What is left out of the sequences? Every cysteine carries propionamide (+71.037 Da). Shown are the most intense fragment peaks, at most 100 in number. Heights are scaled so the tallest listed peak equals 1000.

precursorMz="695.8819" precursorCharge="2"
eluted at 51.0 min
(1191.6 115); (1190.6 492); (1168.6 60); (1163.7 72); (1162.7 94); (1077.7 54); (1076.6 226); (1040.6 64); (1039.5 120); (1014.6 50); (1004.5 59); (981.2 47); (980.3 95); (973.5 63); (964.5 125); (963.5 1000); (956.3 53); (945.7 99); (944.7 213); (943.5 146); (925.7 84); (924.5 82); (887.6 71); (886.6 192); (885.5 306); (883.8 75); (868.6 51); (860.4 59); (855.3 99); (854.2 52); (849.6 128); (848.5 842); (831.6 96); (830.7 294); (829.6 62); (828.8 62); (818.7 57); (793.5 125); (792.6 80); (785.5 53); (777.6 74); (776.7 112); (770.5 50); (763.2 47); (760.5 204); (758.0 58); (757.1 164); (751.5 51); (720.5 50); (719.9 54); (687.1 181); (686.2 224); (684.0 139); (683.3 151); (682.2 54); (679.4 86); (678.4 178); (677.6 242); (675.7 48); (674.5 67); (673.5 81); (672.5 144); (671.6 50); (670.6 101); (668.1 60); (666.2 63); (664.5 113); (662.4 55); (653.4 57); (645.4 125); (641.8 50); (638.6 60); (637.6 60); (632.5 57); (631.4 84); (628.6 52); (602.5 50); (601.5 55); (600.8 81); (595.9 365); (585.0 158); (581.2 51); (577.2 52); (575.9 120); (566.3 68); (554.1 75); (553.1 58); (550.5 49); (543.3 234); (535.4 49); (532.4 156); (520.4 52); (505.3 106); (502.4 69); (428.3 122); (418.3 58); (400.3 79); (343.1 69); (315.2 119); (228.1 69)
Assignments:
418.3 → y4
751.5 → y7 +GYI
848.5 → y8 +P
963.5 → y9 +D
1076.6 → y10 +I
1190.6 → y11 +N
595.9 → y11(2+)
645.4 → y12(2+) +V
315.2 → b3 +TVN
428.3 → b4 +I
543.3 → b5 +D
860.4 → b8 +PGY
973.5 → b9 +I
849.6 → y8 iso1
964.5 → y9 iso1
1077.7 → y10 iso1
1191.6 → y11 iso1
Peptide call: TVNIDPGYISLAK
ID confidence: almost certain
Molecular formula: C63H103N15O20
Monoisotopic mass: 1389.7504 Da
Precursor error: -0.8 ppm
Bonds covered: 8 of 12
Measured neutral mass: 1389.749 Da

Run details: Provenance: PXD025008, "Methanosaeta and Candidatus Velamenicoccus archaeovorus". Metaproteomics of a methanogenic limonene-degrading enrichment culture containing Methanosaeta and the Omnitrophica (OP3) epibiont Candidatus Velamenicoccus archaeovorus, to study its predatory metabolism. Two replicate cultures were split by differential centrifugation into three cell fractions (10kS cells, 100S aggregates, 100S cells), each separated by SDS-PAGE into 10 gel slices. Sample conditions: run type: fraction series; organism: Methanosaeta and Candidatus Velamenicoccus archaeovorus (enrichment culture); material: cells; medium: methanogenic medium with limonene as carbon source; fraction: gel slice 10. The sample was digested using trypsin. Acquisition: CID on LTQ Orbitrap Velos. Low-resolution MS/MS; allow 0.5 m/z on fragment masses.